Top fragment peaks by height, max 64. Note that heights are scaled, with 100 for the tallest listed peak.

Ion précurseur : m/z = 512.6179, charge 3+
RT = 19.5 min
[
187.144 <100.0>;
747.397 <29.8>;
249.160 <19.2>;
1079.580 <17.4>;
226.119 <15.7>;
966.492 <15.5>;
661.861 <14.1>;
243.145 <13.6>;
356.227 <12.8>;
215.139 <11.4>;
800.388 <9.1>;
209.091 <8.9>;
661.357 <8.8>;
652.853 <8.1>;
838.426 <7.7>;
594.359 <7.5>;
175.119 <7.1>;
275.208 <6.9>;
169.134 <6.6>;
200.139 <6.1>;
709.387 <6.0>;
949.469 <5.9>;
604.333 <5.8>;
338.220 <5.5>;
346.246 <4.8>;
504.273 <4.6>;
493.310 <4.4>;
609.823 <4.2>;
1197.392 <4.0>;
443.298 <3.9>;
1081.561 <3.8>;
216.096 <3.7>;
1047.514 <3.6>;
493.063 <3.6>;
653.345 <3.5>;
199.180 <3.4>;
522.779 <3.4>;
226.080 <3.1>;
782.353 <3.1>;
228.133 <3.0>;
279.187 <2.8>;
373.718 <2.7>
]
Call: TINKIQEDTFAKK, probability 99%
Explained intensity: 63% | Backbone bonds with an ion: 10 of 12 | Neutral mass: 1534.832 Da | Stretches of unproven order: T1-I2
Annotated peaks: 275.208 is y2 | 346.246 is y3 | 493.310 is y4 | 594.359 is y5 | 709.387 is y6 | 838.426 is y7 | 966.492 is y8 | 1079.580 is y9 | 604.333 is y10^2+ | 661.357 is y11^2+ | 215.139 is b2 | 949.469 is y8-NH3 | 652.853 is y11-NH3^2+ | 187.144 is a2 | 200.139 is internal-AK | 228.133 is internal-IN | 243.145 is internal-NK | 356.227 is internal-INK | 661.861 is y11^2+ M+1

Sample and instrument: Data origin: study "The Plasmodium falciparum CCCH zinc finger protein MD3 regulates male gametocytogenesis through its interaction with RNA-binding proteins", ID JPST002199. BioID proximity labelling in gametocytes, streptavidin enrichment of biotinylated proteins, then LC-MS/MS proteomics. Sample conditions: organism: Plasmodium falciparum. Protease used: trypsin. Fragmentation: HCD.